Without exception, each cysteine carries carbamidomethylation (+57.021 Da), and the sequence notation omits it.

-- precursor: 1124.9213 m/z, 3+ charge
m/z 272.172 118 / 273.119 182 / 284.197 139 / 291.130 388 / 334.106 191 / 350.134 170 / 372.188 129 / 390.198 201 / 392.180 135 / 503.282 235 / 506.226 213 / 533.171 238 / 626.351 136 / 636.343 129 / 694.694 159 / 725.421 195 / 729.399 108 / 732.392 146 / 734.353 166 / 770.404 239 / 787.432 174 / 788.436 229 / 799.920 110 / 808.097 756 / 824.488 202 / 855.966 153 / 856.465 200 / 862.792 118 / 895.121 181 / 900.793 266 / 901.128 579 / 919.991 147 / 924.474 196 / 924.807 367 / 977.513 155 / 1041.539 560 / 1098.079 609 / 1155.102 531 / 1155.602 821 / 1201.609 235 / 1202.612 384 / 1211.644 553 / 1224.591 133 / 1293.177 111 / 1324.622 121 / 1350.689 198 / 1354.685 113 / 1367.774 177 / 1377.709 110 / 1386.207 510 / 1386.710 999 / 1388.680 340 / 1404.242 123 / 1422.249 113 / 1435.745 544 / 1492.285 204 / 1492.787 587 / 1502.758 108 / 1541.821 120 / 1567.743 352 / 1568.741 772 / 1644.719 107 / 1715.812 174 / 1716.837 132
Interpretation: SDKPVVVVGSM[+15.9949]RPGTALGADGALNLYDAVLVASN [confident, 98%]
Chemical formula: C146H242N40O49S | Calculated mass: 3371.7395 Da | Share of listed intensity explained: 56% | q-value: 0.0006
Peak annotations:
1386.710 b28++ M+1
1155.602 b24++ M+1
1098.079 b23++
1492.787 b30++ M+1
1041.539 b22++
1211.644 b25++
1435.745 b29++
1155.102 b24++
1386.207 b28++
291.130 y3
770.404 y8-H2O
503.282 y5
506.226 int(NLYD)
1492.285 b30++
824.488 b8
390.198 y4
856.465 b17++ M+1
1350.689 b27++
725.421 b7
273.119 y3-H2O
350.134 int(YDA)
977.513 b20++
855.966 b17++
919.991 b19++
284.197 int(AVL)
626.351 b6
392.180 int(LYD)
636.343 b12++
372.188 y4-H2O
1541.821 b31++
1293.177 b26++

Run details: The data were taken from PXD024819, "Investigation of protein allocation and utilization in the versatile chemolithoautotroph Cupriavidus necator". Species of origin: Cupriavidus necator H16. Digestion of the proteins employed trypsin. Mass spectrometer: Q Exactive HF. Fragmentation method: HCD.